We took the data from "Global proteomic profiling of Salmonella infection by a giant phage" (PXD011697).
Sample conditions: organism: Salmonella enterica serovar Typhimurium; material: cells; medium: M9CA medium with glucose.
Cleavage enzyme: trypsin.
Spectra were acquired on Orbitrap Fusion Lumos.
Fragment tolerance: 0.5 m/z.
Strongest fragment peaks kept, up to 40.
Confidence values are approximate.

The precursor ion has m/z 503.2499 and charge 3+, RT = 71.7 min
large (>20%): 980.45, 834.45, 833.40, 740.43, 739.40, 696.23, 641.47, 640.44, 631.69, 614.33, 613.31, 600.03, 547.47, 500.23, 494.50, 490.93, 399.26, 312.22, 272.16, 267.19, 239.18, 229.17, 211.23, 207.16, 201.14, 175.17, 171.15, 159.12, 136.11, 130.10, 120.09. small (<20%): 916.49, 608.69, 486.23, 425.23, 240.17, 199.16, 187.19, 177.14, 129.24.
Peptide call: VEWLM[+15.9949]GYLTSHR
Reliability: 0.99
Modifications: oxidation on M5; Error: -0.7 ppm; Bond coverage: 9 of 11; Residues whose order the peaks leave open: V1-E2, G6-Y7
Assigned peaks: 136.11 immonium Y, 159.12 immonium W, 175.17 y1, 201.14 a2, 229.17 b2, 312.22 y2, 399.26 y3, 490.93 y8++, 500.23 y4, 547.47 y9++, 613.31 y5, 614.33 y5 isotope, 640.44 y10++, 833.40 y7, 834.45 y7 isotope, 980.45 y8